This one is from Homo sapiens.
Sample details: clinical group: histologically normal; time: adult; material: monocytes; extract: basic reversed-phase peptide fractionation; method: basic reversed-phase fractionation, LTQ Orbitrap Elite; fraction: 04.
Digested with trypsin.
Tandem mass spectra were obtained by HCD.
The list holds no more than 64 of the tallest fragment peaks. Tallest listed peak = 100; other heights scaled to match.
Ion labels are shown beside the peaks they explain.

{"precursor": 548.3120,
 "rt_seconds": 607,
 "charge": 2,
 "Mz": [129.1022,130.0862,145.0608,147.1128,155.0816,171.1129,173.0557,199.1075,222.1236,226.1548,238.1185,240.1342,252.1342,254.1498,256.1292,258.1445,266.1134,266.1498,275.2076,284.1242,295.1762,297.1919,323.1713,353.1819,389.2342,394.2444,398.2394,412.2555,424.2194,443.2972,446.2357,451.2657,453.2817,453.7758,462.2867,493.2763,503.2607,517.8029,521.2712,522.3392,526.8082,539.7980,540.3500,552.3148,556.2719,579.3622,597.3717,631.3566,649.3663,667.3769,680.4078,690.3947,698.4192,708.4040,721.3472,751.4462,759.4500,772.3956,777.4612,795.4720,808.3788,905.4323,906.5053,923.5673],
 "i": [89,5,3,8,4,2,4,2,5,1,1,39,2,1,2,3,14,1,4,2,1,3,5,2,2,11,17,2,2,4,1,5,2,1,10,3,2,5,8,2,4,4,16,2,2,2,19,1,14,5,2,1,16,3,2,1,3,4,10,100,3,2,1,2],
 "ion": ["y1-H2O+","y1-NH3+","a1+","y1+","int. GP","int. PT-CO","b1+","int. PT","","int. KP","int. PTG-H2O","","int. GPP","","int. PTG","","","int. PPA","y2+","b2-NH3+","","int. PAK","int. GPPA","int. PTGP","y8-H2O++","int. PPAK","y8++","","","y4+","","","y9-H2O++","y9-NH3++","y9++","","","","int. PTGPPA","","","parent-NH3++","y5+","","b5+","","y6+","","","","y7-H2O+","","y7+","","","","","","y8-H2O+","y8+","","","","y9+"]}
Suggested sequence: (carb)-EKPTGPPAKK - 0.99
Protein: Allograft inflammatory factor 1 (AIF1, P55008)
Protein positions: 132-141
Measured neutral mass: 1094.609 Da